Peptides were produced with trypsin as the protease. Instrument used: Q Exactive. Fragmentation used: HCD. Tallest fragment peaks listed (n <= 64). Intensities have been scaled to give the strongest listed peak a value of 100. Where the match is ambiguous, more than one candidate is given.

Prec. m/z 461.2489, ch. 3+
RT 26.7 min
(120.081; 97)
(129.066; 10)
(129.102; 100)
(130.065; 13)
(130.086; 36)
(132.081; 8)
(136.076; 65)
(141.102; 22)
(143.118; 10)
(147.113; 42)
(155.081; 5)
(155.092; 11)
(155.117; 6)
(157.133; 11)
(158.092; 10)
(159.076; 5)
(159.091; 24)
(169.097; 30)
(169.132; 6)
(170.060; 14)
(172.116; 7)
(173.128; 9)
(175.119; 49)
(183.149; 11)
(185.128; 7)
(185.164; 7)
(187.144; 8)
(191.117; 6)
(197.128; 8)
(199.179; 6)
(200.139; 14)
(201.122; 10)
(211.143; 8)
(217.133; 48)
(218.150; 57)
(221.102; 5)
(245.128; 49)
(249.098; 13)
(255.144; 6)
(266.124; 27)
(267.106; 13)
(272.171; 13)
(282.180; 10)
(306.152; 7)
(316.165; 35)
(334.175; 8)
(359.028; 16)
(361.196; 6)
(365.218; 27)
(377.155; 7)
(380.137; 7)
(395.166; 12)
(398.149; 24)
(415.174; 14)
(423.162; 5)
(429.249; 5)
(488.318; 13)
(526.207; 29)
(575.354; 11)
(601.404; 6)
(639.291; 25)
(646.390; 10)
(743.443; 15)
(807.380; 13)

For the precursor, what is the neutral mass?
Mass (neutral) 1380.725 Da, computed as (m/z − 1.00728) × 3.

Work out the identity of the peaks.
  147.113 y1 +K
  218.150 y2 +A
  365.218 y3 +F
  575.354 y5 +LP
  646.390 y6 +A
  743.443 y7 +P
  398.149 b3 +MEH
  526.207 b4 +Q
  639.291 b5 +L
  807.380 b7 +PA
  129.102 y1-H2O
  130.086 y1-NH3
  200.139 y2-H2O
  201.122 y2-NH3
  380.137 b3-H2O
  282.180 int LPA
  316.165 int PFA
  377.155 int EHQ-H2O
  395.166 int EHQ
  429.249 int ALPF
  120.081 immonium F

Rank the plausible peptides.
#1 MEHQLPALPFAK (0.99)